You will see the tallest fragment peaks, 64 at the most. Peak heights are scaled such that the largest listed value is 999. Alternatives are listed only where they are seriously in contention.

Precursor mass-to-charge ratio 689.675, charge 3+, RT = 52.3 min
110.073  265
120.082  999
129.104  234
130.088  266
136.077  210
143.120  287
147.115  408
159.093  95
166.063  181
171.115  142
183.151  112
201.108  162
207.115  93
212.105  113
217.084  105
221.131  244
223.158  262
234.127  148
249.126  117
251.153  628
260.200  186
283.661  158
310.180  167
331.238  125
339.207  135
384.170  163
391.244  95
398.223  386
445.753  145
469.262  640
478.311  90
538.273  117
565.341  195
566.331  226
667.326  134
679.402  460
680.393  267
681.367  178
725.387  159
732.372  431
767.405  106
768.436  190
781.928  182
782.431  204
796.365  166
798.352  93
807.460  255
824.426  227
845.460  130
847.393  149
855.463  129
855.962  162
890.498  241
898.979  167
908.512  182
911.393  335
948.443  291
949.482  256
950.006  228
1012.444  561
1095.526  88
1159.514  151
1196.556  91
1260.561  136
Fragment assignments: imm(H) (110.073), imm(F) (120.082), y1-H2O (129.104), y1-NH3 (130.088), y1 (147.115), int TD (217.084), int TF-CO (221.131), a2 (223.158), int TF (249.126), b2 (251.153), y2 (260.200), b5²⁺ (283.661), int PLQ (339.207), y3 (391.244), b3 (398.223), b8-H2O²⁺ (445.753), b4 (469.262), y4 (538.273), y5 (667.326), b6 (679.402), y6-CH4SO (732.372), y6 (796.365), b7 (807.460), y7-CH4SO (847.393), b8-H2O (890.498), b8 (908.512), y7 (911.393), y8-CH4SO (948.443), y8 (1012.444), y9 (1159.514), y10-CH4SO (1196.556), y10 (1260.561)
Likeliest peptide: IHFAPLQTFTDEEM(+15.99)MIK
Estimated confidence: 0.95
Modified residues: oxidation on M14; Formula: C93H143N21O28S2; Theoretical neutral mass: 2065.9853 Da; Intensity explained: 63%; Backbone bonds with an ion: 15 of 16; From protein: Short/branched chain specific acyl-CoA dehydrogenase, mitochondrial (ACADSB, P45954); Location: 49-65; Taxon: Homo sapiens; Measured neutral mass: 2066.003 Da; Residues the ladder does not order: I1-H2

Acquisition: The sample was obtained from Homo sapiens. Fragmentation method: HCD.